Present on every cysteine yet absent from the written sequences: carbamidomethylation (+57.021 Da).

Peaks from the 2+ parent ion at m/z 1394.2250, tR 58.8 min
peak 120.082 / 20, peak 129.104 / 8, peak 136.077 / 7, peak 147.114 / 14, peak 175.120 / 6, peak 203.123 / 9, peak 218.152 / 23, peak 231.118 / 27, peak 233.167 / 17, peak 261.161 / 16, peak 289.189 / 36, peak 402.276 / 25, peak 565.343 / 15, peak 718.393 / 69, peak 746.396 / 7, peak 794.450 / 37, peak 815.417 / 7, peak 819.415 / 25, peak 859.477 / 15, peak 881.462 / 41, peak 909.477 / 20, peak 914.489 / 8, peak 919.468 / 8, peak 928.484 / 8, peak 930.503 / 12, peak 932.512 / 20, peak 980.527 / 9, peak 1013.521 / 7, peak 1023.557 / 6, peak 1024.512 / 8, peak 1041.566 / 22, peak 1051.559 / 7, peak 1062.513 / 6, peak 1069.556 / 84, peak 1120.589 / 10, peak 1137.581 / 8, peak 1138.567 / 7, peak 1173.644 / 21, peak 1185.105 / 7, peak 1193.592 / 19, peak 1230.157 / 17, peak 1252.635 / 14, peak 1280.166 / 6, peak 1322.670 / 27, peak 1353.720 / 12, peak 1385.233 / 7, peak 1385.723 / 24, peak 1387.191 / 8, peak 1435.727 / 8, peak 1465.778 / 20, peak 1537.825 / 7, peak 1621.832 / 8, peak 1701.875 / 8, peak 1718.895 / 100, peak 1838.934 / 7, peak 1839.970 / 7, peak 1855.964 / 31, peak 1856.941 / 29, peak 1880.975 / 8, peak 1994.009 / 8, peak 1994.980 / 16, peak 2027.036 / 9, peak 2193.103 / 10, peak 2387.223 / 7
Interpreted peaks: {"y1": 147.114, "y2": 218.152, "y3": 289.189, "y4": 402.276, "y5": 565.343, "y7": 794.450, "y8": 909.477, "y9": 1024.512, "y10": 1137.581, "y12": 1322.670, "y13": 1435.727, "y13(2+)": 718.393, "y14": 1621.832, "y15": 1718.895, "y16": 1855.964, "y16(2+)": 928.484, "y18(2+)": 1013.521, "y20(2+)": 1120.589, "b2": 231.118, "b8": 819.415, "b9": 932.512, "b10": 1069.556, "b13": 1465.778, "b18": 1994.009, "b21(2+)": 1193.592, "y1-18": 129.104, "y15-17": 1701.875, "y16-17": 1838.934, "y16-18(2+)": 919.468, "b9-18": 914.489, "b10-18": 1051.559, "a2": 203.123, "a10": 1041.566, "parent-18(2+)": 1385.233, "parent-17(2+)": 1385.723, "imm(Y)": 136.077}
Assignment: MVVSMTLGLHPWIANIDDTQYLAAK (99%)
Elemental formula: C126H199N31O36S2; Calculated monoisotopic mass: 2786.4135 Da; Mass error: +7.9 ppm; Share of listed intensity explained: 69%; Bonds covered: 18 of 24; Protein's organism: Homo sapiens; Residues the ladder does not order: M1-V2, V3-M5, T6-L7, A14-N15, T19-Q20

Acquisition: The sample was sourced from Homo sapiens. The digesting enzyme was trypsin. The spectra were recorded with HCD fragmentation.